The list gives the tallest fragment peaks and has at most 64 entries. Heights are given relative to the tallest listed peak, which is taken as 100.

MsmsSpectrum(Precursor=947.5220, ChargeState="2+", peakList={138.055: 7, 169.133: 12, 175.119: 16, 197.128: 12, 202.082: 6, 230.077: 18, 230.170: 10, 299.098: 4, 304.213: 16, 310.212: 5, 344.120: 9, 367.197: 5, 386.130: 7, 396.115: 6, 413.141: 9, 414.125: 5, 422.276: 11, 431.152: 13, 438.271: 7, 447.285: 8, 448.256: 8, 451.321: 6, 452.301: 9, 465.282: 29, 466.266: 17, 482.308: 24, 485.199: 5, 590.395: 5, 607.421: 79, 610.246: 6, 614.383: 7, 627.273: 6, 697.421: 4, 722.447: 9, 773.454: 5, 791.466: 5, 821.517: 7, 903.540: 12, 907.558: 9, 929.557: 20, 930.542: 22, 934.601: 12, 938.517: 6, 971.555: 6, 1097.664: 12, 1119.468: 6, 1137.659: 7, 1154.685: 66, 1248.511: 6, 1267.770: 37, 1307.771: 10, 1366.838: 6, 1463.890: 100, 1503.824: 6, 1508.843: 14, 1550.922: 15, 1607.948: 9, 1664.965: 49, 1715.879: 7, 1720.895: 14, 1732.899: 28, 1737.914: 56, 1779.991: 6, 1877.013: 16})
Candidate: NDGGSPVIGYLVDK[+304.2071]R
Certainty: secure, 99%
Chemical formula: C77[13C]7H137N21[15N]2O26
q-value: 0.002
From protein: Titin (TTN, A0A9F5I8Y1)
Organism: Python bivittatus
Neutral mass: 1893.029 Da
Stretches of unproven order: none
Peak assignments:
* 169.133 = PV-CO internal
* 175.119 = y(1)
* 197.128 = PV internal
* 202.082 = a(2)
* 230.077 = b(2)
* 310.212 = PVI internal
* 344.120 = b(4)
* 413.141 = b(5)-H2O
* 414.125 = b(5)-NH3
* 431.152 = b(5)
* 590.395 = y(2)-NH3
* 607.421 = y(2)
* 610.246 = b(7)-NH3
* 627.273 = b(7)
* 722.447 = y(3)
* 821.517 = y(4)
* 934.601 = y(5)
* 938.517 = parent-H2O^2+
* 1097.664 = y(6)
* 1137.659 = y(7)-NH3
* 1154.685 = y(7)
* 1267.770 = y(8)
* 1366.838 = y(9)
* 1463.890 = y(10)
* 1550.922 = y(11)
* 1607.948 = y(12)
* 1664.965 = y(13)
* 1779.991 = y(14)

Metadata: Source species: Python bivittatus. The digest was prepared with trypsin. The instrument was Q Exactive HF-X. Where isotope peaks gave a fragment's charge, it was converted to its singly charged m/z.